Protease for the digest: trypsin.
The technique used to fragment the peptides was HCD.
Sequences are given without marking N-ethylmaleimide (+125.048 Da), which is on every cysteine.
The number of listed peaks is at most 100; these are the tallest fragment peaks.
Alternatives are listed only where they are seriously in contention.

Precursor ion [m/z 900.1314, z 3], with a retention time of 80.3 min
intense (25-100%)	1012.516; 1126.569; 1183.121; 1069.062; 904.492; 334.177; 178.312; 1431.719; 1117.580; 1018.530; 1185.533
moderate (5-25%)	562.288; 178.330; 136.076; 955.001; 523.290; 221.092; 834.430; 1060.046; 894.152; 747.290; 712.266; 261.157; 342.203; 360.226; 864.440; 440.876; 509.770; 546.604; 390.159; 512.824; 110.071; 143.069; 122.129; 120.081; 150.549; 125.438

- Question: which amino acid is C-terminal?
  K (lysine).

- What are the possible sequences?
  YGILDLDGLAHVGEQVNPGQVYVNK
Certainty: 0.99

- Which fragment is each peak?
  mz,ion
110.071,imm. H
136.076,imm. Y
221.092,b2
261.157,y2
334.177,b3
342.203,ILD internal
360.226,y3
509.770,y9^2+
523.290,y4
562.288,b5
834.430,y15^2+
904.492,y8
955.001,y18^2+
1012.516,y19^2+
1018.530,y9
1060.046,y20-H2O^2+
1069.062,y20^2+
1126.569,y21^2+
1183.121,y22^2+
1431.719,y13

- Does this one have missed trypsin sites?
  There are none.